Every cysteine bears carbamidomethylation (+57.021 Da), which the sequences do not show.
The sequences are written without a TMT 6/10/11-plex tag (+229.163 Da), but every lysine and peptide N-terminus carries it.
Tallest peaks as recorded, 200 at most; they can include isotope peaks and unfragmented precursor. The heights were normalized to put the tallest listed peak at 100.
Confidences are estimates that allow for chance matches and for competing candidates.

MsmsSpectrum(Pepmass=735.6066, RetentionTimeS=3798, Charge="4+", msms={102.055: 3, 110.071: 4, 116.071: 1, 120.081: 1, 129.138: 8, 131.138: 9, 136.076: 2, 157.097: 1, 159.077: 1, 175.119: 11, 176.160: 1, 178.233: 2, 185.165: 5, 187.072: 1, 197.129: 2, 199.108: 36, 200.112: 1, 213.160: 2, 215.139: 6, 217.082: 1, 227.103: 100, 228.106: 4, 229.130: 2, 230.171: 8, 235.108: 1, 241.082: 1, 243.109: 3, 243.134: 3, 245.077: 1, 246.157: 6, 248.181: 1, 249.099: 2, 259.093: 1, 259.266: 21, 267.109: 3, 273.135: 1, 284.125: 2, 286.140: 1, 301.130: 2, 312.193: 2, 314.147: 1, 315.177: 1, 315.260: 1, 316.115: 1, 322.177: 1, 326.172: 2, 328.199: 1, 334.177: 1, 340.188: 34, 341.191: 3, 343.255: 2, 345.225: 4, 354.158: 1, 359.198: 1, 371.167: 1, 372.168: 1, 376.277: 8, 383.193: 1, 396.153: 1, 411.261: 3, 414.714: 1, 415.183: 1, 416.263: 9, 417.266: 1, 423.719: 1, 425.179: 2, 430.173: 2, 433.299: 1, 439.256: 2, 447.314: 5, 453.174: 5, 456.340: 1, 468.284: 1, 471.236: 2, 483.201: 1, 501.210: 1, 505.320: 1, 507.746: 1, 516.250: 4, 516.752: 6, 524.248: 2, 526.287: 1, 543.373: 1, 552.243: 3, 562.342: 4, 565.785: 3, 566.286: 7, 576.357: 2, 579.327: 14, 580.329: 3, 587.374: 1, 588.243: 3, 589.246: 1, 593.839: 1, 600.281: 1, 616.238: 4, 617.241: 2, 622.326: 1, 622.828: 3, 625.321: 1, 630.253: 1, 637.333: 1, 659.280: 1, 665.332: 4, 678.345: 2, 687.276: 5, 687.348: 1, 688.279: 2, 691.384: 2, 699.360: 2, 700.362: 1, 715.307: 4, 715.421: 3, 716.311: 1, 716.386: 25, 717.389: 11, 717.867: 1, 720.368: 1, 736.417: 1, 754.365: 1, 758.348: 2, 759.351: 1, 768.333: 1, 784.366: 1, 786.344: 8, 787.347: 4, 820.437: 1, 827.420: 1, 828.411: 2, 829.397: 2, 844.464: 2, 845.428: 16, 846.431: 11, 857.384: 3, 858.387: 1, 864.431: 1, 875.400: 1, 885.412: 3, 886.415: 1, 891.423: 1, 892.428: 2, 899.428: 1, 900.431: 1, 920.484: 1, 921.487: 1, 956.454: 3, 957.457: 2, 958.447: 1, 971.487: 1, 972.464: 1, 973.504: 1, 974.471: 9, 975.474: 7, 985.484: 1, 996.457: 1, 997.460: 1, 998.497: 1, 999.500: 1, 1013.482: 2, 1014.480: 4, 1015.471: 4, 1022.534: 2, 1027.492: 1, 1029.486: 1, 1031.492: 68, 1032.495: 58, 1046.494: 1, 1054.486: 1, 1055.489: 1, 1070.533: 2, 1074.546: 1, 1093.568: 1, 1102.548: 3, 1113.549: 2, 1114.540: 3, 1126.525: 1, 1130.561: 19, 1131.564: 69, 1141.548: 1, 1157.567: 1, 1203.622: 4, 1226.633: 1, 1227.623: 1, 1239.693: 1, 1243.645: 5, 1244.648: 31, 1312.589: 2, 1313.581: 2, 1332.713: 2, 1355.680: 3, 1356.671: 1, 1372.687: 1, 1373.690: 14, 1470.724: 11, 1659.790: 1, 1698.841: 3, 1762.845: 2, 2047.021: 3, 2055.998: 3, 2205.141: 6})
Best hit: ILSGDEEEIEM[Oxidation]RDLEDEEDAK
Conf.: good, 90%
Lower-ranked matches: none
Modifications: oxidation on M11 | Elemental formula: C116[13C]8H201N27[15N]2O50S | Calculated monoisotopic mass: 2938.4007 Da | Error: -1.2 ppm | Share of listed intensity explained: 7% | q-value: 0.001 | Protein's organism: Bacillus subtilis | Precursor neutral mass: 2938.397 Da
Peaks accounted for: 131.138 tag reporter, 376.277 y1, 129.138 tag reporter, 230.171 whole tag, 447.314 y2, 562.342 y3, 2055.998 b16-CH4SO, 715.421 b5, 102.055 Imm-E, 1698.841 b13-CH4SO, 1102.548 b8, 691.384 y4, 343.255 b1, 844.464 b6, 1762.845 b13, 973.504 b7, 456.340 b2, 543.373 b3, 1046.494 y7-H2O, 315.260 a1

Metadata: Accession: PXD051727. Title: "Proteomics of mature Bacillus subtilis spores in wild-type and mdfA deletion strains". The sample was taken from Bacillus subtilis PY79. Recorded for this sample: strain: PY79; material: mature spores; extract: high pH reversed-phase peptide fraction; fraction: 1. The protease used was trypsin. Spectra from Orbitrap Fusion.